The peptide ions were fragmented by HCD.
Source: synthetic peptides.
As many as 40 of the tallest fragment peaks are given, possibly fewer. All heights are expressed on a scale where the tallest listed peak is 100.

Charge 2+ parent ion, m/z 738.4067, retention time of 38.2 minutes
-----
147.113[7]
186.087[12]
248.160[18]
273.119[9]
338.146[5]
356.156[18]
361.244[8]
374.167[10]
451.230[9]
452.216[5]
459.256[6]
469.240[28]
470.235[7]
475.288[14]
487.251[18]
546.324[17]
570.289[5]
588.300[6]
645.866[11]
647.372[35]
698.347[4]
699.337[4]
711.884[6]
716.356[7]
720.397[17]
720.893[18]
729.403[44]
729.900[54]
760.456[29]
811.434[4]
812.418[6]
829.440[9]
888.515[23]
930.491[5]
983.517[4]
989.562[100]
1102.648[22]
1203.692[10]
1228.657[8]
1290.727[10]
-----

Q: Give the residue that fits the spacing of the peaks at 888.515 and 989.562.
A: Measured gap 101.047 versus residue mass 101.048: a match to threonine (T).

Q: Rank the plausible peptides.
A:
#1 ANSTITQLTANITK | 0.99

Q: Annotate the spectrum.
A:
- y1, 147.113
- y2, 248.160
- y3, 361.244
- y4, 475.288
- y5, 546.324
- y6, 647.372
- y7, 760.456
- y8, 888.515
- y9, 989.562
- y10, 1102.648
- y11, 1203.692
- y12, 1290.727
- y12++, 645.866
- b2, 186.087
- b3, 273.119
- b4, 374.167
- b5, 487.251
- b6, 588.300
- b7, 716.356
- b8, 829.440
- b9, 930.491
- b12, 1228.657
- b4-H2O, 356.156
- b5-H2O, 469.240
- b6-H2O, 570.289
- b7-H2O, 698.347
- b7-NH3, 699.337
- b8-H2O, 811.434
- b8-NH3, 812.418
- b10-H2O, 983.517
- a5, 459.256
- precursor-H2O++, 729.403
- precursor-NH3++, 729.900